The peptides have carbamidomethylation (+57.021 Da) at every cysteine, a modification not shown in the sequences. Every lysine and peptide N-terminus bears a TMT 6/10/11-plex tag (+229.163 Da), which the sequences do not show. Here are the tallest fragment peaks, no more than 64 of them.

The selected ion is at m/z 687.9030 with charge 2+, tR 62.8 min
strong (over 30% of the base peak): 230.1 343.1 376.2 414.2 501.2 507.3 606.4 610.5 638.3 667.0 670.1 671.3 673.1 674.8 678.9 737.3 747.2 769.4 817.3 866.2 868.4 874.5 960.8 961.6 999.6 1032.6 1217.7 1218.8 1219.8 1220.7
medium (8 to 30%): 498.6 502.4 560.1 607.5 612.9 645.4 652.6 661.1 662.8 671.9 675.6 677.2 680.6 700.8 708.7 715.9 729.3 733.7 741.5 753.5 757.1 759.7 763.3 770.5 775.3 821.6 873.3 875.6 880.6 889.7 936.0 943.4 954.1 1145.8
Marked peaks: 376.2 = y1, 507.3 = y2, 606.4 = y3, 737.3 = y4, 874.5 = y5, 961.6 = y6, 1032.6 = y7, 343.1 = b1, 414.2 = b2, 501.2 = b3, 638.3 = b4, 769.4 = b5, 868.4 = b6, 999.6 = b7, 678.9 = prec-H2O^2, 502.4 = b3 isotope, 607.5 = y3 isotope, 770.5 = b5 isotope, 875.6 = y5 isotope
Leading candidate: LASHMVMK, firm
Calculated monoisotopic mass: 1373.7929 Da
Mass error: -1.1 ppm
Intensity explained: 43%
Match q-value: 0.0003
Observed mass: 1373.791 Da

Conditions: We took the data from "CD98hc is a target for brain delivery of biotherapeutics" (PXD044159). Species sampled: Homo sapiens. Protease used: trypsin. Fragmentation was carried out by CID, with Orbitrap Fusion as the instrument. Fragment m/z values are accurate only to about 0.5.